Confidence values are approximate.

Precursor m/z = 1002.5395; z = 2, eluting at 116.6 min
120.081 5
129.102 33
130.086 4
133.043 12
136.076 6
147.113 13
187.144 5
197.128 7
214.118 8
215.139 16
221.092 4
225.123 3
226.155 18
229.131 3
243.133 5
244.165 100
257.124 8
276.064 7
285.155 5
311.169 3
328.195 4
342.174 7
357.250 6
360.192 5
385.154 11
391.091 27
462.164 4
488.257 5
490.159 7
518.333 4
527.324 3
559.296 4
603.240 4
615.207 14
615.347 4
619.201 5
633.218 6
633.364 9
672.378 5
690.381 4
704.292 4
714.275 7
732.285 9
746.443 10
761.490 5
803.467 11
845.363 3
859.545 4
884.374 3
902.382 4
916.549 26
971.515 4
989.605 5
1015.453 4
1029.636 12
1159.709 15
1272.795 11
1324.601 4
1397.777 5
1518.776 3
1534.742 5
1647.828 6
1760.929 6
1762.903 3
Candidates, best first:
- EIC(cam)DDVLGLLDKYLIPK [0.99]
Modifications: carbamidomethylation on C3; Share of listed intensity explained: 65%; Cleavages seen: 11 of 16; Observed mass: 2003.064 Da; Order not shown by the fragments: E1-I2, C3-D5, L10-D11, K12-Y13
Fragment ions: y2 at 244.165 | y1-H2O at 129.102 | internal-C(cam)DD at 391.091 | y2-H2O at 226.155 | a2 at 215.139 | y10 at 1159.709 | b5-H2O at 615.207 | y1 at 147.113 | immonium C(cam) at 133.043 | b3-H2O at 385.154 | y11 at 1272.795 | b6 at 732.285 | internal-C(cam)D at 276.064 | internal-C(cam)DDV at 490.159 | b6-H2O at 714.275 | y3 at 357.250 | b5 at 633.218 | immonium Y at 136.076 | b14 at 1647.828 | y8 at 989.605 | b13 at 1534.742 | b2 at 243.133 | y6 at 761.490 | internal-KYLI at 518.333 | a6 at 704.292 | y1-NH3 at 130.086 | b8 at 902.382 | b8-H2O at 884.374 | b7 at 845.363 | b2-H2O at 225.123

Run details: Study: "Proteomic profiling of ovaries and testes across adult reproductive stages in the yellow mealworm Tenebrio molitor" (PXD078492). Sample from Tenebrio molitor. The study profiles the proteomes of adult yellow mealworm gonads to follow reproductive ageing. Ovaries and testes were taken from one eclosion cohort at 1, 20 and 50 days after eclosion: newly emerged adults, peak oviposition and post-peak. Conditions of this sample: material: ovary; time: 1 days post-eclosion. Protease used: trypsin. Which instrument and fragmentation? Q Exactive HF and HCD.